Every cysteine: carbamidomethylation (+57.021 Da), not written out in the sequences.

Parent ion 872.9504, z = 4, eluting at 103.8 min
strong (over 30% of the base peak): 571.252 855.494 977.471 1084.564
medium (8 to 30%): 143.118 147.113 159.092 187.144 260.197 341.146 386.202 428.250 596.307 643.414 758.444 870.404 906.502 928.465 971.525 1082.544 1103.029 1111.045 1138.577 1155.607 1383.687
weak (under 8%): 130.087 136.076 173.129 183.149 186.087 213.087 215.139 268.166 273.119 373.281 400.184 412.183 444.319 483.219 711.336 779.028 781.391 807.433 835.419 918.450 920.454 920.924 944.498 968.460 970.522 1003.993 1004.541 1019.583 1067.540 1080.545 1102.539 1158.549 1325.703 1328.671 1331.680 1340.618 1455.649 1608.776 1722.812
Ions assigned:
147.113	y1
260.197	y2
373.281	y3
187.144	y3++
444.319	y4
643.414	y6
758.444	y7
855.494	y8
428.250	y8++
970.522	y9
1084.564	y10
1155.607	y11
1325.703	y13
215.139	b2
386.202	b4
1383.687	b12
977.471	b18++
1082.544	b20++
1111.045	b21++
130.087	y1-NH3
1067.540	y10-NH3
1138.577	y11-NH3
596.307	b6-H2O
968.460	b18-H2O++
1102.539	b21-NH3++
186.087	internal AN
213.087	internal DP
268.166	internal PLG
273.119	internal TNG
341.146	internal PDQ
400.184	internal NGLD
412.183	internal PDQA
483.219	internal PDQAA
571.252	internal PGGPFD
971.525	y9 13C
Sequence: ITNGLDFEDKLHPGGPFDPLGLANDPDQAALLK [0.99]
Chemical formula: C157H242N40O50 | Monoisotopic mass: 3487.7623 Da | Mass error: +2.9 ppm | Bond coverage: 16 of 32 | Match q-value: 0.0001 | Taxon: Cajanus cajan

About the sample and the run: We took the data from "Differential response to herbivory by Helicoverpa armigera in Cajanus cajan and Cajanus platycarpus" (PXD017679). Origin (species): Cajanus cajan. Experimental condition: material: leaf. Digested with trypsin. The measurements were made on Q Exactive HF.